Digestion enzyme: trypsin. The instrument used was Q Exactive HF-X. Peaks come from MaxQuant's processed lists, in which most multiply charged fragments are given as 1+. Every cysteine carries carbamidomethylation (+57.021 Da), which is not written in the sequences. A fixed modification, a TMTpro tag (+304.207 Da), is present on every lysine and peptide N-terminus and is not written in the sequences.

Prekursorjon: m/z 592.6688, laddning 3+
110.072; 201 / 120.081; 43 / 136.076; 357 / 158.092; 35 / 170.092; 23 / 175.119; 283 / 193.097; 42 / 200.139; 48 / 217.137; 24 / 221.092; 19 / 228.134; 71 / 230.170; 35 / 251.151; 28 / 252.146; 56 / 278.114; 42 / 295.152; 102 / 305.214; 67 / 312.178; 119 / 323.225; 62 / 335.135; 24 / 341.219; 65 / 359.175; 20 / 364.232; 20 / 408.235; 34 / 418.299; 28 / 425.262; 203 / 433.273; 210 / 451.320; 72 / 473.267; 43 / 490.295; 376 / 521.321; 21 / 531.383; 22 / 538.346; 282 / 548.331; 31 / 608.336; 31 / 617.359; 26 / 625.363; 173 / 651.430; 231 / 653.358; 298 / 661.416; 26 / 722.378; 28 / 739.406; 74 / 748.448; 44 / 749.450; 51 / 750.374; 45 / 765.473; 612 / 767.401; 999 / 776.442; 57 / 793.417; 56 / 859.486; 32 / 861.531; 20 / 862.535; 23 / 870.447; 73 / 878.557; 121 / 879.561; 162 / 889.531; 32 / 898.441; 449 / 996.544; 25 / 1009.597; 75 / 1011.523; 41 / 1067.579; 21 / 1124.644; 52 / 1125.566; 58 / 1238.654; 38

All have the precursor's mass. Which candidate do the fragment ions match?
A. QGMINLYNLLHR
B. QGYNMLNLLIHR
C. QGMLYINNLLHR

B, QGYNMLNLLIHR. Count the b and y ions that match: 8 for A, 16 for B and 7 for C.

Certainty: near certain, 99%
Annotated peaks: 175.119: y1 +R; 312.178: y2 +H; 425.262: y3 +I; 538.346: y4 +L; 651.430: y5 +L; 765.473: y6 +N; 878.557: y7 +L; 1009.597: y8 +M; 433.273: b1 +Q; 490.295: b2 +G; 653.358: b3 +Y; 767.401: b4 +N; 898.441: b5 +M; 1011.523: b6 +L; 1125.566: b7 +N; 1238.654: b8 +L; 158.092: y1-NH3; 295.152: y2-NH3; 408.235: y3-NH3; 521.321: y4-NH3; 748.448: y6-NH3; 861.531: y7-NH3; 473.267: b2-NH3; 750.374: b4-NH3; 625.363: a3; 739.406: a4; 870.447: a5; 193.097: int GY-CO; 200.139: int LN-CO; 221.092: int GY; 228.134: int LN; 251.151: int IH; 278.114: int YN; 335.135: int GYN; 341.219: int LNL; 359.175: int NML; 364.232: int LIH; 110.072: imm(H); 136.076: imm(Y); 305.214: tag ion